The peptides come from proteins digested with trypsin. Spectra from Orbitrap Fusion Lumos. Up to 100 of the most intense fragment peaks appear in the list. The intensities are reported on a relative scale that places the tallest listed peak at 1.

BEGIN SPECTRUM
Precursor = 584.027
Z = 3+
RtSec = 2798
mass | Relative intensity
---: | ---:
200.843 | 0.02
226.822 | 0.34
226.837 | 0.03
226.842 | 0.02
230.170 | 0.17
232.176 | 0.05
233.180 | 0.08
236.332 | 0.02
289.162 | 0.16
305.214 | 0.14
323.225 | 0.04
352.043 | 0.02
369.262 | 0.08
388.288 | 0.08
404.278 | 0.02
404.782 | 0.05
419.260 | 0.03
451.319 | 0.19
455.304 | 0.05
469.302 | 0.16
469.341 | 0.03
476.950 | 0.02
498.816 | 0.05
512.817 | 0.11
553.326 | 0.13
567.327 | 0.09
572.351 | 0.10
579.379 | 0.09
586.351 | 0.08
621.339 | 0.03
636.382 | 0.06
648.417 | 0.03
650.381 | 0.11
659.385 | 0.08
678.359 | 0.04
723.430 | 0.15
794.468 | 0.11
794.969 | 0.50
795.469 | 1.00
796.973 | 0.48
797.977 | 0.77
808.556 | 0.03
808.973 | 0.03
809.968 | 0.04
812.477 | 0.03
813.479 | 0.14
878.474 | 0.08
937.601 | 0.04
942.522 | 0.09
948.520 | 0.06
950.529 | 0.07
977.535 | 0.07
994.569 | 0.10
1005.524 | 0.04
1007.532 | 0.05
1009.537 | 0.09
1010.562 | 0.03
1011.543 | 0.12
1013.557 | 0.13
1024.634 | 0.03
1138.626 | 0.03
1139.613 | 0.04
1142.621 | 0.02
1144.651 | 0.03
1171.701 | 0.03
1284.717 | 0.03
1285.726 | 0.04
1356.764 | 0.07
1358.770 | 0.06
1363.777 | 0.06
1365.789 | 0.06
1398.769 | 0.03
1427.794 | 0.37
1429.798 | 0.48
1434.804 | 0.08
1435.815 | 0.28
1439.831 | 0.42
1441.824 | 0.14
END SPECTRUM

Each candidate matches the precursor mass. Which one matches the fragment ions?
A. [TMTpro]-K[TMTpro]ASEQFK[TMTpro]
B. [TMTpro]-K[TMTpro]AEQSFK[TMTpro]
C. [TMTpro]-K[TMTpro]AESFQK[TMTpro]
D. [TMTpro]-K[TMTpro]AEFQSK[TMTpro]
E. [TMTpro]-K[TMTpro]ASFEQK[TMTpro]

(C)

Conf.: firm
Peaks accounted for:
305.21  cleaved tag
369.26  b1 2+
404.78  b2 2+
451.32  y1
469.30  b3 2+
512.82  b4 2+
579.38  y2
586.35  b5 2+
650.38  b6 2+
795.47  y4-H2O
808.56  b2
813.48  y4
937.60  b3
942.52  y5
1013.56  y6
1024.63  b4
1171.70  b5